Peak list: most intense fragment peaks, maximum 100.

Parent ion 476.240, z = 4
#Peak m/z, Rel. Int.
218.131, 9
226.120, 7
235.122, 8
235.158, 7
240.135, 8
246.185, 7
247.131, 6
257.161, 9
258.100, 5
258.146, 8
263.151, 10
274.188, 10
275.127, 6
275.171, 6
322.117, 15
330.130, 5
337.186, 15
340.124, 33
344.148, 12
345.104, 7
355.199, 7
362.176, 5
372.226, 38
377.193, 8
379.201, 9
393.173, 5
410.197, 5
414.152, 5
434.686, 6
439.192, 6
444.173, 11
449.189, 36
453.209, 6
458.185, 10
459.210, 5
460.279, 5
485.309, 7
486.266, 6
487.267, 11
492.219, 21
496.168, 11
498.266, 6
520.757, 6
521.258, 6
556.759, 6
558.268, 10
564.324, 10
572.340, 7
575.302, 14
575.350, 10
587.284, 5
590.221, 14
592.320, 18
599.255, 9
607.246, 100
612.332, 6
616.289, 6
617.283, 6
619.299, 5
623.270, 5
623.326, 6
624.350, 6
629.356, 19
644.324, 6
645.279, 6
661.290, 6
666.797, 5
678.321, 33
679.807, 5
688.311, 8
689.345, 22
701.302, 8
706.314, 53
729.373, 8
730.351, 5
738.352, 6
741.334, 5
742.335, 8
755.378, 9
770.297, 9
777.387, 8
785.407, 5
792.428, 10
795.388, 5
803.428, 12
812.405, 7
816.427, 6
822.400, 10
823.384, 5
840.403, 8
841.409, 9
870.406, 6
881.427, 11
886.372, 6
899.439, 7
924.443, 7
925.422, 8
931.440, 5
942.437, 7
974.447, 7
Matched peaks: 257.161 = y2-18, 258.146 = y2-17, 275.171 = y2, 322.117 = b3-18, 340.124 = b3, 355.199 = y3-17, 372.226 = y3, 485.309 = y4, 572.340 = y5, 612.332 = y6-17, 617.283 = a6, 629.356 = y6, 645.279 = b6, 792.428 = y7
ID: DSHHPARTAHYGSLPQK
Estimated probability: 99%
PTMs: none; Molecular formula: C82H124N28O25; Matched intensity: 17%; Species: Homo sapiens; Measured neutral mass: 1900.931 Da

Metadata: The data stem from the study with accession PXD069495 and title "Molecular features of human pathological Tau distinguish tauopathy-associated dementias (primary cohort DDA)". The specimen is from Homo sapiens. The sample: material: cerebral cortex; clinical group: chronic traumatic encephalopathy; extract: sarkosyl-insoluble fraction. Proteins were digested with trypsin. Measured on timsTOF Pro.